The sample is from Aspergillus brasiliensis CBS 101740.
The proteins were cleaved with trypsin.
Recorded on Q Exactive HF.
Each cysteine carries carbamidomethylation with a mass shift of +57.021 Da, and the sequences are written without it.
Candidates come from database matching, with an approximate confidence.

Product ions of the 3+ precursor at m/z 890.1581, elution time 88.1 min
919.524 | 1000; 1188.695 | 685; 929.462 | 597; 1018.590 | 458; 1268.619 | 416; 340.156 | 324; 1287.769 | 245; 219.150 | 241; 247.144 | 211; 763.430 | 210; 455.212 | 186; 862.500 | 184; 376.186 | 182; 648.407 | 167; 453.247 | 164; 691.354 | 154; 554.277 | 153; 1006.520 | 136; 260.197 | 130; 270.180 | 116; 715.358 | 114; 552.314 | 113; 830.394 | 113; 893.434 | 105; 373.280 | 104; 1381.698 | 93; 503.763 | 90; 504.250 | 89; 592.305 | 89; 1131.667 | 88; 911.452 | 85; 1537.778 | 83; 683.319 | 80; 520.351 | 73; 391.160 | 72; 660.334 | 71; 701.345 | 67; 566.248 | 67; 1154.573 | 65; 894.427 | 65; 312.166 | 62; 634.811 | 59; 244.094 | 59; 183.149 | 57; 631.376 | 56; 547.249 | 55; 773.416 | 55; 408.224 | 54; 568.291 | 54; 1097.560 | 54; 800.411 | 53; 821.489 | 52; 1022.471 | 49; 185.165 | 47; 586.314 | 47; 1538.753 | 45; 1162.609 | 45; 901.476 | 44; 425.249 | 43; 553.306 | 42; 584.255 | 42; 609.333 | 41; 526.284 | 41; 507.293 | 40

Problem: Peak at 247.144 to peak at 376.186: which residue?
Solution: Here the gap is 129.042, a match for glutamate (E) with its residue mass of 129.043.

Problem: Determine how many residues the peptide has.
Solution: 25 amino acid residues.

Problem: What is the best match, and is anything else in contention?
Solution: FVEPIEDVPAGNIVGLVGVDQFLLK
How sure: 99%
Also possible: none

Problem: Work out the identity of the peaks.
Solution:
260.197	y2
373.280	y3
520.351	y4
648.407	y5
763.430	y6
862.500	y7
919.524	y8
1018.590	y9
1131.667	y10
1188.695	y11
1287.769	y12
247.144	b2
376.186	b3
586.314	b5
715.358	b6
830.394	b7
929.462	b8
1097.560	b10
1154.573	b11
1268.619	b12
1381.698	b13
1537.778	b15
631.376	y5-NH3
911.452	b8-H2O
219.150	a2
244.094	DQ internal
270.180	IVG internal
391.160	DQF internal
453.247	PAGNI internal
455.212	PIED internal
552.314	PAGNIV internal

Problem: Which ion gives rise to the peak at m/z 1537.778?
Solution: The ion b15 accounts for m/z 1537.778: the first 15 residues (FVEPIEDVPAGNIVG), charge 1+.